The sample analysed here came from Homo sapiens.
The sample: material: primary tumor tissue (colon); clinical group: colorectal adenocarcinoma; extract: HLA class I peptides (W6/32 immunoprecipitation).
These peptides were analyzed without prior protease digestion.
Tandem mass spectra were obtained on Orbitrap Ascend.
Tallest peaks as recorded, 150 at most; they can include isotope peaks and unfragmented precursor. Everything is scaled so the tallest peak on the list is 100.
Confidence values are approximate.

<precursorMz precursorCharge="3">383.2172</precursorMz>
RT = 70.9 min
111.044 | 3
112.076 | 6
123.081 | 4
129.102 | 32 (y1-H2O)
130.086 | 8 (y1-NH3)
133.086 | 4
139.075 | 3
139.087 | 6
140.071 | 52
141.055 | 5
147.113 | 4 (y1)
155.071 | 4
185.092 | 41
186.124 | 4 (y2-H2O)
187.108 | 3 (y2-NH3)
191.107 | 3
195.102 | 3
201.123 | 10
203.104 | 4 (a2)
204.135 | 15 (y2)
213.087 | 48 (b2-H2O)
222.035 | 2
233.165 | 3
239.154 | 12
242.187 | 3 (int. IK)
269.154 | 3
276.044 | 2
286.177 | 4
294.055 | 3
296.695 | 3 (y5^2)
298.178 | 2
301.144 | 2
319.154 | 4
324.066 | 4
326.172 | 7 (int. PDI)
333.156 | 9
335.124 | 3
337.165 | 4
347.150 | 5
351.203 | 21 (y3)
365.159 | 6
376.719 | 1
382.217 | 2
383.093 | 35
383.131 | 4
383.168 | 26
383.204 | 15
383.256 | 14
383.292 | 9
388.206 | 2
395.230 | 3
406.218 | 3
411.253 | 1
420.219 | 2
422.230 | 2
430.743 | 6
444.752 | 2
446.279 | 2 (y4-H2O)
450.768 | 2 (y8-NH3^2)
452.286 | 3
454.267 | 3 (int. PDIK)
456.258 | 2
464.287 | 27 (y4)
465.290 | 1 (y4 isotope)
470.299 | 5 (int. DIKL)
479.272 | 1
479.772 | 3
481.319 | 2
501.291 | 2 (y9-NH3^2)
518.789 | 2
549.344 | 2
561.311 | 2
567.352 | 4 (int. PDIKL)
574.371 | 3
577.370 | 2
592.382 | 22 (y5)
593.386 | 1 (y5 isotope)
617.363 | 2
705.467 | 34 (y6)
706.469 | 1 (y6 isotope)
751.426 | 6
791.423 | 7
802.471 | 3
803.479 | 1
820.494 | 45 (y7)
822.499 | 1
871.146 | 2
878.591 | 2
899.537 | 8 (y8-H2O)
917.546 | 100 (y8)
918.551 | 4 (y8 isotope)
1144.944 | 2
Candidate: ETPDIKLFGK
Reliability: 99%
Mods: none
Elemental formula: C53H86N12O16
Calculated monoisotopic mass: 1146.6285 Da
Explained intensity: 52%
Cleavages seen: 8 of 9
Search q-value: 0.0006
Organism: Homo sapiens